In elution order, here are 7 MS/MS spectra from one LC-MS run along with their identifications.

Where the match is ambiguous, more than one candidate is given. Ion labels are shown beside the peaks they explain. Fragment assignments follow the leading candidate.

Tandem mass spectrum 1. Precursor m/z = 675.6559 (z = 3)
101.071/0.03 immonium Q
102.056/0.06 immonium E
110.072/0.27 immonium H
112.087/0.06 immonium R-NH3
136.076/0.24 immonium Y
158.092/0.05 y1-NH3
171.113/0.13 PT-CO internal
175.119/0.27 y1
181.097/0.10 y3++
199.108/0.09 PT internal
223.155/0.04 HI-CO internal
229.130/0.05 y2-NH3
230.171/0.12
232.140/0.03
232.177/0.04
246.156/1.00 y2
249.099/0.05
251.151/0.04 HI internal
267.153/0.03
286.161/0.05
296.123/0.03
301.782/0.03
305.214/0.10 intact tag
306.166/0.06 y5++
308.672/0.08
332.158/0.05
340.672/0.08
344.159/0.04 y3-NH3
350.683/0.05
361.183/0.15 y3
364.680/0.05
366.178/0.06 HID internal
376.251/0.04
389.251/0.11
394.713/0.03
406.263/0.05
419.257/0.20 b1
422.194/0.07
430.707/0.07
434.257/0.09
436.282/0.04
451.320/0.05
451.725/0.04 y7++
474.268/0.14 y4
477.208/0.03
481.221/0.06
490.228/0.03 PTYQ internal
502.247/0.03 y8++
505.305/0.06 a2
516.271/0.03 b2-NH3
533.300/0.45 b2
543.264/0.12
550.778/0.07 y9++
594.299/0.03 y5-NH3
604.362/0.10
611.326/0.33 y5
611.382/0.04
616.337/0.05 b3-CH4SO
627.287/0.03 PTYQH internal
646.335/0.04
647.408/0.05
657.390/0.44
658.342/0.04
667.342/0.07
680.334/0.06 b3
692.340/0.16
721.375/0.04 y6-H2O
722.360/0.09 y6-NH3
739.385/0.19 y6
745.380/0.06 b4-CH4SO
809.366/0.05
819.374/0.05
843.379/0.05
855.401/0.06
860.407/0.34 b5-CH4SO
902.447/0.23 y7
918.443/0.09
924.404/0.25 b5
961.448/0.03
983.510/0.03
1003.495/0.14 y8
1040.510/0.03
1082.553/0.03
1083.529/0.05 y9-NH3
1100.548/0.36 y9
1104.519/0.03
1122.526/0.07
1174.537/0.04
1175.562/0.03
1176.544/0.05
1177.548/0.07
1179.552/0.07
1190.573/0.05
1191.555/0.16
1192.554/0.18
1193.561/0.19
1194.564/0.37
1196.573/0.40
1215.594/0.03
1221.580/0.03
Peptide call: [+304.2071]-NNM[+15.9949]EDPTYQHIDAR as its M+1 isotope (confidence 99%)
Mods: a TMTpro tag on the N-terminus and oxidation on M3; Matched intensity: 57%; Bond coverage: 12 of 13; Observed mass: 2023.946 Da (M+1 peak)

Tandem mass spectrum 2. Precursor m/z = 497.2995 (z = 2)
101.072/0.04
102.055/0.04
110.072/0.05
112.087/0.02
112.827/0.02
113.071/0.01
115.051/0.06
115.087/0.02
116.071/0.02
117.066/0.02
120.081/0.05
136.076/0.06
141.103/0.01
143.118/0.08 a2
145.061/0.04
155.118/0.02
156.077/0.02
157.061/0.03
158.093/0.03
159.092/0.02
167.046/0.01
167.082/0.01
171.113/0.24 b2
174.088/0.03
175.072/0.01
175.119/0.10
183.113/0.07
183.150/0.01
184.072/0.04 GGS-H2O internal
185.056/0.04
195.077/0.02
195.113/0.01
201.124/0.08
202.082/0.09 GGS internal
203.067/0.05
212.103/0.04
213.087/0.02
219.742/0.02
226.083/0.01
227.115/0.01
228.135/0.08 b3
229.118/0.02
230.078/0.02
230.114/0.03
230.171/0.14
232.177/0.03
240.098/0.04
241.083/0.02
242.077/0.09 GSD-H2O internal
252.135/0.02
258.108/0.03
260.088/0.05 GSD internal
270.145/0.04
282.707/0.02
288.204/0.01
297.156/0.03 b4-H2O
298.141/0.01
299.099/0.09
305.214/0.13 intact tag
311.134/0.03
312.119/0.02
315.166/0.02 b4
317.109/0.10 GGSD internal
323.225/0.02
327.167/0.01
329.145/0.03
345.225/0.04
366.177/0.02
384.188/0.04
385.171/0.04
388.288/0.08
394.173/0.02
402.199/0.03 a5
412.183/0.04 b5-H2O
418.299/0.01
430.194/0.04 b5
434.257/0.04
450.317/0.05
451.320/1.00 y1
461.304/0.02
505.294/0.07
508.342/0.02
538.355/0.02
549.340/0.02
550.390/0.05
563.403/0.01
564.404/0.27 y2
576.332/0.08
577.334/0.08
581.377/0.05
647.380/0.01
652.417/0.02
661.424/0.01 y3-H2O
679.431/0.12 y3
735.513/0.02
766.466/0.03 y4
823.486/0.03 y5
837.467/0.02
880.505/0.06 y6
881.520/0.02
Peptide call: LGGSDLK[+304.2071] (confidence 99%)
Mods: a TMTpro tag on K7; Matched intensity: 49%; Bond coverage: 6 of 6; Observed mass: 992.584 Da

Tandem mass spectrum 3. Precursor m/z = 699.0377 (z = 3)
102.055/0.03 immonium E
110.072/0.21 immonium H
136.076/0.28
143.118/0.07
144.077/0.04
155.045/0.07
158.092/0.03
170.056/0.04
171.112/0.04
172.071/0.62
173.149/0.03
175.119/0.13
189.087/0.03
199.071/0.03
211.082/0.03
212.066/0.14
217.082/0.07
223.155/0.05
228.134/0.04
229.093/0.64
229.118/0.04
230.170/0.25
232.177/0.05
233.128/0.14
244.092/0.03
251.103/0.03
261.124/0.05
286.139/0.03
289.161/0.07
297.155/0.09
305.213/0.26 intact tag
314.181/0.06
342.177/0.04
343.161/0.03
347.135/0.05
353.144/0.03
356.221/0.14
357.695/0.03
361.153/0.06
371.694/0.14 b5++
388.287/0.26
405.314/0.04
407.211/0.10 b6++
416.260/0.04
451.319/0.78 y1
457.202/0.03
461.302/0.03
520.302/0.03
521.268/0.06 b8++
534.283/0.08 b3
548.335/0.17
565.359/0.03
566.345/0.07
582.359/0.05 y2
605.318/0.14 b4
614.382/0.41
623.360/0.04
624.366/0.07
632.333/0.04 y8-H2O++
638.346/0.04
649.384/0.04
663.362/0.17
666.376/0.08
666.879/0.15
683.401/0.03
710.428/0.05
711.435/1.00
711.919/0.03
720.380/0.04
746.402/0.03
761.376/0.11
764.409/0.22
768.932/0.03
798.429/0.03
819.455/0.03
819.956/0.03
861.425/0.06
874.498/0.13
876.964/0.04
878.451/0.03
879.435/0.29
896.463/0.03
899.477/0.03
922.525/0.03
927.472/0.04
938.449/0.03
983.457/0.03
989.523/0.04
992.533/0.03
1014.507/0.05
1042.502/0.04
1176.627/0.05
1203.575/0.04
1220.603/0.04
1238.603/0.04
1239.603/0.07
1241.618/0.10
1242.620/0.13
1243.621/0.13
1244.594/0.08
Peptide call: [+304.2071]-GGDAHAIDVDEQMK[+304.2071] as its M+1 isotope (confidence 90%)
Mods: a TMTpro tag on the N-terminus and a TMTpro tag on K14; Matched intensity: 18%; Bond coverage: 7 of 13; Taxon: Arabidopsis thaliana; Observed mass: 2094.091 Da (M+1 peak)

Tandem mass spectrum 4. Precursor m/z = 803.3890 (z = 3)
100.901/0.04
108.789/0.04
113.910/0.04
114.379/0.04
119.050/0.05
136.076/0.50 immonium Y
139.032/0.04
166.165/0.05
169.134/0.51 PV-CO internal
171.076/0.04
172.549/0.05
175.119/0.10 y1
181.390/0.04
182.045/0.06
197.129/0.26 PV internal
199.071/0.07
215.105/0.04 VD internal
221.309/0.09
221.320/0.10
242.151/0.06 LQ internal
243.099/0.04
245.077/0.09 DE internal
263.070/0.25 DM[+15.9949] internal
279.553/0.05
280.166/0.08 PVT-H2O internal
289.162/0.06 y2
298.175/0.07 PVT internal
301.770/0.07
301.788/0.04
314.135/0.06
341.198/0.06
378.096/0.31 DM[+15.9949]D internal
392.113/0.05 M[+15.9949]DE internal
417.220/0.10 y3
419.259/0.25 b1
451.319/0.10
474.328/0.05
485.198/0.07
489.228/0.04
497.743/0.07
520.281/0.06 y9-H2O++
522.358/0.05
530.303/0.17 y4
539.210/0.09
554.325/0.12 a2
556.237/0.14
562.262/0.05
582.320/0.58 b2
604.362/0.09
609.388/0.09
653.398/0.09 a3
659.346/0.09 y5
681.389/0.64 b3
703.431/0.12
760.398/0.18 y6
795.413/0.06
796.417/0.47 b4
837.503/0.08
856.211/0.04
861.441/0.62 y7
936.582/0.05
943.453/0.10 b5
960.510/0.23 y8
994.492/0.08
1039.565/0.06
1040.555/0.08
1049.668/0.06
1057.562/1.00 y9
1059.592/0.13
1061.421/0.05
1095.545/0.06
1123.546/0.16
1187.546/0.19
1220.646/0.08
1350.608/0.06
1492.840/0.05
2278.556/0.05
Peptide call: [+304.2071]-NYVDM[+15.9949]DEYPVTTELQNR as its M+1 isotope (confidence 99%)
Mods: a TMTpro tag on the N-terminus and oxidation on M5; Matched intensity: 68%; Bond coverage: 14 of 16; Observed mass: 2407.145 Da (M+1 peak)

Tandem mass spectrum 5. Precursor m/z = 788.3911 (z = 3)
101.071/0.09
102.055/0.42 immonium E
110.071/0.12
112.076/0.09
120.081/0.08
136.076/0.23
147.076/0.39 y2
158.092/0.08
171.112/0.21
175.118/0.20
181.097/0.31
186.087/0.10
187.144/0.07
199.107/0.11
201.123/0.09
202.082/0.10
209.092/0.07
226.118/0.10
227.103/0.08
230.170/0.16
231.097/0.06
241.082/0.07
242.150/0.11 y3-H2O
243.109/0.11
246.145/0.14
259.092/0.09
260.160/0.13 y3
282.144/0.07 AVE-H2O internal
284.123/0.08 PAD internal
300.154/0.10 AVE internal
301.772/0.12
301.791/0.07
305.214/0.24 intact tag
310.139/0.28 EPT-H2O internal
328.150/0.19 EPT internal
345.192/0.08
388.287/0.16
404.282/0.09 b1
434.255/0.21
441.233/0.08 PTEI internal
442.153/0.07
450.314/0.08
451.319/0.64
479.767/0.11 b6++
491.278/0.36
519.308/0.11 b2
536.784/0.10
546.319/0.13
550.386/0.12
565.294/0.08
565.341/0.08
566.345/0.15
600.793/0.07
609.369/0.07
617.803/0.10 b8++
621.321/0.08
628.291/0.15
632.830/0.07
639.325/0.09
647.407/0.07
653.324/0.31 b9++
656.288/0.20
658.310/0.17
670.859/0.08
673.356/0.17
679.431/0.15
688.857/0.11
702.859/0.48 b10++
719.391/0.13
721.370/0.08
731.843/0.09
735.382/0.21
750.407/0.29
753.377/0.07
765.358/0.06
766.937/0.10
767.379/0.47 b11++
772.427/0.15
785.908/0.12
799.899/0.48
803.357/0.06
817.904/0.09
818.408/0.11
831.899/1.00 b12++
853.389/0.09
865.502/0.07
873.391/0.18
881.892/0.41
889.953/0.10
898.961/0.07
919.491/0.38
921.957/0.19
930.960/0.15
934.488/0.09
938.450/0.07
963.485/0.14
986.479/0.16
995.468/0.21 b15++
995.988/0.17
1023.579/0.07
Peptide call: [+304.2071]-VDRPADEM[+15.9949]AVEEPTEIIGA as its M+1 isotope (confidence 90%)
Mods: a TMTpro tag on the N-terminus and oxidation on M8; Matched intensity: 31%; Bond coverage: 11 of 18; Observed mass: 2362.151 Da (M+1 peak)

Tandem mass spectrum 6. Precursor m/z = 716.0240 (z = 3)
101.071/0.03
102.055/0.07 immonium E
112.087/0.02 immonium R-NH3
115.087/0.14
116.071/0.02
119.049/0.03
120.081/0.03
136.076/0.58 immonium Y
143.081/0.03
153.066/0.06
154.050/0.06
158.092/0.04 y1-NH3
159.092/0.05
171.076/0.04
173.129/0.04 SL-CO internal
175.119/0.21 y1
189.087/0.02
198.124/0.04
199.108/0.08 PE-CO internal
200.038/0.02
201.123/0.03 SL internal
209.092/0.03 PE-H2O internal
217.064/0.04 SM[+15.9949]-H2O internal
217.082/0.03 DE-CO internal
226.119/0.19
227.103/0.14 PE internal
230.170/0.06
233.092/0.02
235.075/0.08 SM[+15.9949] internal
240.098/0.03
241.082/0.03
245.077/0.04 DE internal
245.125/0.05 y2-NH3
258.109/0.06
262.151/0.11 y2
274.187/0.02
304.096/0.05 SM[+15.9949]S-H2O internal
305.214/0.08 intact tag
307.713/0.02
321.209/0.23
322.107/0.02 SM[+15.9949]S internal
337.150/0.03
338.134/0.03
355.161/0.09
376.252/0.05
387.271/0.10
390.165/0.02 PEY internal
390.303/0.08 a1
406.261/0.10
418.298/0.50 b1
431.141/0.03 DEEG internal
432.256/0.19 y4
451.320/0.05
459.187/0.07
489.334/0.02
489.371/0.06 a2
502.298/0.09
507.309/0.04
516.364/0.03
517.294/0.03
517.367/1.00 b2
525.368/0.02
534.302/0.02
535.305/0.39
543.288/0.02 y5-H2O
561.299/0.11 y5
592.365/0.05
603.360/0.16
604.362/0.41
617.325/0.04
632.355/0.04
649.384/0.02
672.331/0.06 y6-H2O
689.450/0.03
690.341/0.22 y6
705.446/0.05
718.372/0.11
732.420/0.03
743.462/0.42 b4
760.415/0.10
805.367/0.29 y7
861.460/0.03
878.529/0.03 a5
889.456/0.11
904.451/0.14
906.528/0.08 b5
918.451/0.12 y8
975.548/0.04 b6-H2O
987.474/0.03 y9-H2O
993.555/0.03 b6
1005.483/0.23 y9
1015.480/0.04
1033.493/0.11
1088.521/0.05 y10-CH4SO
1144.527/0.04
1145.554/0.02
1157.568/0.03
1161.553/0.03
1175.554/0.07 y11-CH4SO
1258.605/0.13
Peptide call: [+304.2071]-LVPEYSM[+15.9949]SLDEEGISR as its M+1 isotope (confidence 90%)
Mods: a TMTpro tag on the N-terminus and oxidation on M7; Matched intensity: 57%; Bond coverage: 13 of 15; Observed mass: 2145.050 Da (M+1 peak)

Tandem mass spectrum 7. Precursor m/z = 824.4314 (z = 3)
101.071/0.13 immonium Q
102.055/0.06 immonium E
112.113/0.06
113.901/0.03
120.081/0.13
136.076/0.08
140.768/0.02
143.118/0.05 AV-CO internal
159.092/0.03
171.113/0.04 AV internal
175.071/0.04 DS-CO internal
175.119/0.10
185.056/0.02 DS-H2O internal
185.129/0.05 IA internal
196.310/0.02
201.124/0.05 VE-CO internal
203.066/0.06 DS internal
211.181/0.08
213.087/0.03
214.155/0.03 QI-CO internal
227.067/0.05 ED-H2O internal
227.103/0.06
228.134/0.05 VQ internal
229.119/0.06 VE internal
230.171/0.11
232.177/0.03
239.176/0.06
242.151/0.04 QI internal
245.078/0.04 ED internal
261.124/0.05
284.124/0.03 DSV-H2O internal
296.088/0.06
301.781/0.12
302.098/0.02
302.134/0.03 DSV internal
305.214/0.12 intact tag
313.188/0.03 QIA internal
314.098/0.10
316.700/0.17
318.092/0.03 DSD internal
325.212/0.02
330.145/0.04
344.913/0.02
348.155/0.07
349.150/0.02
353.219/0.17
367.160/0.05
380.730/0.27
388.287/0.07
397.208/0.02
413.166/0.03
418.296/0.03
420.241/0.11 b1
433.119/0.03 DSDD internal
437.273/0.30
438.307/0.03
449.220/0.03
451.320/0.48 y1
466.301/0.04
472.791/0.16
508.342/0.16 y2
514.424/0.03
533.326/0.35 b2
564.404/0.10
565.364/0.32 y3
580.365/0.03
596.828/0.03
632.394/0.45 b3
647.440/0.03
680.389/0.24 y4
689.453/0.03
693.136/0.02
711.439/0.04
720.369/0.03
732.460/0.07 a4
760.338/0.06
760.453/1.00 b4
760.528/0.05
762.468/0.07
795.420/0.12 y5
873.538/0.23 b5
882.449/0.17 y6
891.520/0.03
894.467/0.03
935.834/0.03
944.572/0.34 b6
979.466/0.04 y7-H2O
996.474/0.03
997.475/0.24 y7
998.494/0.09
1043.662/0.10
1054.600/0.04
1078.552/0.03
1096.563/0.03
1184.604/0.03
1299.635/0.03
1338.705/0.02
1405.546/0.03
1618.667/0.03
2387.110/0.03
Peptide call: [+304.2071]-DLVQIAVEDSVDSDDGGK[+304.2071] as its M+1 isotope (confidence 99%)
Mods: a TMTpro tag on the N-terminus and a TMTpro tag on K18; Matched intensity: 58%; Bond coverage: 13 of 17; Observed mass: 2470.272 Da (M+1 peak)

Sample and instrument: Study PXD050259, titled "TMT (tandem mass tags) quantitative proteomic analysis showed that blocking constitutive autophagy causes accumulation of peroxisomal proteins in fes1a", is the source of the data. This one is from Arabidopsis thaliana. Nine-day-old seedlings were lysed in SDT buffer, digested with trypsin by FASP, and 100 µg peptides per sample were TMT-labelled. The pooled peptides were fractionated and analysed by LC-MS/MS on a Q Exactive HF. Cleaved with trypsin. MS2 spectra: HCD, acquired on Q Exactive HF.